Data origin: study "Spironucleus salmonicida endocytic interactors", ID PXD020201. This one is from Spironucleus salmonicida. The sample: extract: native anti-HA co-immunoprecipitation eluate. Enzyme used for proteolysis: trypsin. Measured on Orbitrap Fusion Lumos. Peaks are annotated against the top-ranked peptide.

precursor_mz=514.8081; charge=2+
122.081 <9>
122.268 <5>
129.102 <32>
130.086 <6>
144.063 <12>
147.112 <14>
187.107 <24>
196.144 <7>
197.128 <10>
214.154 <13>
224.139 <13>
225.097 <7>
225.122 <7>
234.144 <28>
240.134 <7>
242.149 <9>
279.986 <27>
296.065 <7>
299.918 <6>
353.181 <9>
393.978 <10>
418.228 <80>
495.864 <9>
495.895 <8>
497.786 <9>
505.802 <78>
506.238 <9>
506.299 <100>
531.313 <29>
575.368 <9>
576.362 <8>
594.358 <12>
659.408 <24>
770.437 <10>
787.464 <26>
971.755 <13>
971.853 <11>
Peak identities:
- p-NH3²⁺, 506.299
- y4, 418.228
- p-H2O²⁺, 505.802
- y1-H2O, 129.102
- y5, 531.313
- y2, 234.144
- y7, 787.464
- y6, 659.408
- y1, 147.112
- a2, 214.154
- b2-H2O, 224.139
- b5-NH3, 594.358
- y7-NH3, 770.437
- b2, 242.149
- b3-NH3, 353.181
- b2-NH3, 225.122
- y1-NH3, 130.086
Candidate: QLQKLPSSK - firm, 99%
Mods: none
Molecular formula: C45H81N13O14
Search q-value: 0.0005
Species: Spironucleus salmonicida
Neutral mass: 1027.602 Da